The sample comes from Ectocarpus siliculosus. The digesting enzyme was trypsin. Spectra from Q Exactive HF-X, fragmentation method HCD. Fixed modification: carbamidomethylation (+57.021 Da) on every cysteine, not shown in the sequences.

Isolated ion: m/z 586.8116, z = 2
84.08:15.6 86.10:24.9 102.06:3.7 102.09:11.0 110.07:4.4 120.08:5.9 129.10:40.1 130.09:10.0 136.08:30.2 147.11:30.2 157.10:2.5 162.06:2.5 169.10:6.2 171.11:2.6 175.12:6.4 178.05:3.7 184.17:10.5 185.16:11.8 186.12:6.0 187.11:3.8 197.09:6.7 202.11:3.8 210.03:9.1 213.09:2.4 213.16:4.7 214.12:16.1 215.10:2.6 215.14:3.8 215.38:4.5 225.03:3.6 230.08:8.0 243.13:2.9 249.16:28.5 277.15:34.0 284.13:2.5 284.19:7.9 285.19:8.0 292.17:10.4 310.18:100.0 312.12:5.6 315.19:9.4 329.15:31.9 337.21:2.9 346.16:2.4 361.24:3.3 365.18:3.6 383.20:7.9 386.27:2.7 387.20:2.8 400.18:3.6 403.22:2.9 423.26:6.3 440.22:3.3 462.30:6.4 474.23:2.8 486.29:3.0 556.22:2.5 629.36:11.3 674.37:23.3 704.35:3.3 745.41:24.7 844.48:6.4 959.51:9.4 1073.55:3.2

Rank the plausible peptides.
VNDVAPDTTIK
Est. probability: 99%
Other possibilities: none

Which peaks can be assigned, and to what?
y1 147.11
y3 361.24
y4 462.30
y6 674.37
y7 745.41
y8 844.48
y9 959.51
y10 1073.55
b2 214.12
b3 329.15
y1-H2O 129.10
y1-NH3 130.09
b2-NH3 197.09
b3-NH3 312.12
a2 186.12
APD internal 284.13
NDVA internal 400.18
immonium K-NH3 84.08
immonium L/I 86.10

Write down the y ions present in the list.
y1, y3, y4, y6, y7, y8, y9 and y10.

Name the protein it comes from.
Nuclear pore localisation protein NPL4 C-terminal domain-containing protein (Esi_0070_0117, D8LS99), residues 14 to 24.

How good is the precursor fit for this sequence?
The error is +0.2 ppm relative to the theoretical m/z of 586.8115.

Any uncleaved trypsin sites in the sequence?
None were missed.